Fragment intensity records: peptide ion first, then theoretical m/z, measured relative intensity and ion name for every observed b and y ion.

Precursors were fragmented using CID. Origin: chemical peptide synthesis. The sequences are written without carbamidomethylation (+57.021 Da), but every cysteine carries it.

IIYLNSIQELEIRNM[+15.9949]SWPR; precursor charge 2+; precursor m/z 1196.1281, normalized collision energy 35
(390.24;2) = b3
(458.25;8) = y3
(503.32;6) = b4
(545.28;6) = y4
(602.80;4) = y9 2+
(617.37;4) = b5
(659.34;6) = y10 2+
(692.32;4) = y5
(704.40;4) = b6
(787.89;4) = y12 2+
(806.36;12) = y6
(817.48;4) = b7
(844.43;4) = y13 2+
(887.95;8) = y14 2+
(944.97;8) = y15 2+
(945.54;15) = b8
(962.46;6) = y7
(967.51;4) = b16 2+
(1001.51;6) = y16 2+
(1060.55;12) = b17 2+
(1074.58;21) = b9
(1075.55;60) = y8
(1083.04;12) = y17 2+
(1109.07;2) = b18 2+
(1139.59;12) = y18 2+
(1187.67;100) = b10
(1316.71;15) = b11
(1317.67;23) = y10
(1429.79;10) = b12
(1585.89;15) = b13
(1699.94;8) = b14
(1846.97;6) = b15
(1934.01;4) = b16

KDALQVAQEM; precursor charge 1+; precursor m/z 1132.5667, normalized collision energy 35
(407.16;1) = y3
(428.25;6) = b4
(478.20;1) = y4
(556.31;13) = b5
(577.27;2) = y5
(655.38;49) = b6
(705.32;6) = y6
(726.41;41) = b7
(818.41;3) = y7
(854.47;53) = b8
(889.44;3) = y8
(983.52;100) = b9
(1004.47;2) = y9

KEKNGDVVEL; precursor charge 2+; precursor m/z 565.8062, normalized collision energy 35
(258.14;3) = b2
(261.14;11) = y2
(336.67;2) = b6 2+
(360.21;7) = y3
(386.24;14) = b3
(435.74;21) = b8 2+
(437.24;7) = y8 2+
(459.28;6) = y4
(500.28;96) = b4
(501.76;1) = y9 2+
(557.30;41) = b5
(672.33;18) = b6
(745.37;3) = y7
(771.40;37) = b7
(870.47;100) = b8
(873.47;10) = y8
(999.51;9) = b9
(1002.51;18) = y9

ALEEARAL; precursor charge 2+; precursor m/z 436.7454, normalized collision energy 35
(132.10;4) = y1
(185.13;41) = b2
(203.14;9) = y2
(314.17;16) = b3
(335.68;18) = b6 2+
(344.68;29) = y6 2+
(359.24;14) = y3
(371.20;20) = b7 2+
(401.23;9) = y7 2+
(430.28;24) = y4
(443.21;4) = b4
(514.25;6) = b5
(559.32;45) = y5
(670.35;16) = b6
(688.36;100) = y6
(741.39;14) = b7

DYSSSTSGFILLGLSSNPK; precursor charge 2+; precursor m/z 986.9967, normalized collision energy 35
(358.21;6) = y3
(366.13;3) = b3
(445.24;8) = y4
(453.16;1) = b4
(464.78;4) = y9 2+
(532.27;27) = y5
(540.19;6) = b5
(594.85;3) = y11 2+
(623.36;4) = y12 2+
(641.24;4) = b6
(645.36;20) = y6
(666.88;4) = y13 2+
(702.38;100) = y7
(717.40;3) = y14 2+
(728.27;6) = b7
(760.92;4) = y15 2+
(785.29;7) = b8
(804.44;17) = y16 2+
(815.46;56) = y8
(847.95;21) = y17 2+
(928.55;59) = y9
(929.48;41) = y18 2+
(932.36;23) = b9
(1041.63;46) = y10
(1045.45;14) = b10
(1158.53;28) = b11
(1188.70;13) = y11
(1245.72;47) = y12
(1271.62;43) = b12
(1328.64;6) = b13
(1332.75;33) = y13
(1433.80;12) = y14
(1441.72;18) = b14
(1520.83;10) = y15
(1528.75;2) = b15
(1607.86;4) = y16
(1615.79;5) = b16
(1694.90;3) = y17
(1729.83;11) = b17
(1826.88;4) = b18

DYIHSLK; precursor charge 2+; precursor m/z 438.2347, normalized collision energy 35
(147.11;10) = y1
(242.65;3) = y4 2+
(260.20;5) = y2
(279.10;42) = b2
(299.19;10) = y5 2+
(347.23;31) = y3
(365.18;1) = b6 2+
(380.72;50) = y6 2+
(392.18;7) = b3
(484.29;65) = y4
(529.24;14) = b4
(597.37;100) = y5
(616.27;9) = b5
(729.36;7) = b6
(760.44;1) = y6

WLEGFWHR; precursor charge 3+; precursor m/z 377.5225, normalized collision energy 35
(156.59;2) = y2 2+
(175.12;5) = y1
(249.63;7) = y3 2+
(300.17;14) = b2
(312.18;16) = y2
(323.17;2) = y4 2+
(351.68;27) = y5 2+
(416.20;80) = y6 2+
(472.74;100) = y7 2+
(478.72;1) = b7 2+
(486.23;1) = b4
(498.26;10) = y3
(702.35;4) = y5

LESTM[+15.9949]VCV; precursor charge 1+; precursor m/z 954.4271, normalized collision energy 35
(278.12;3) = y2
(330.17;5) = b3
(377.19;6) = y3
(431.21;2) = b4
(524.22;21) = y4
(578.25;26) = b5
(625.27;18) = y5
(677.32;100) = b6
(712.30;49) = y6
(837.35;56) = b7
(841.34;3) = y7

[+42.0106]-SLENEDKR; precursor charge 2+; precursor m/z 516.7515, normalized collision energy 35
(175.12;15) = y1
(243.13;19) = b2
(303.21;89) = y2
(331.17;21) = y5 2+
(372.18;12) = b3
(395.69;12) = y6 2+
(418.24;15) = y3
(452.23;100) = y7 2+
(486.22;13) = b4
(547.28;13) = y4
(615.26;13) = b5
(661.33;55) = y5
(730.29;4) = b6
(790.37;29) = y6
(858.38;1) = b7
(903.45;2) = y7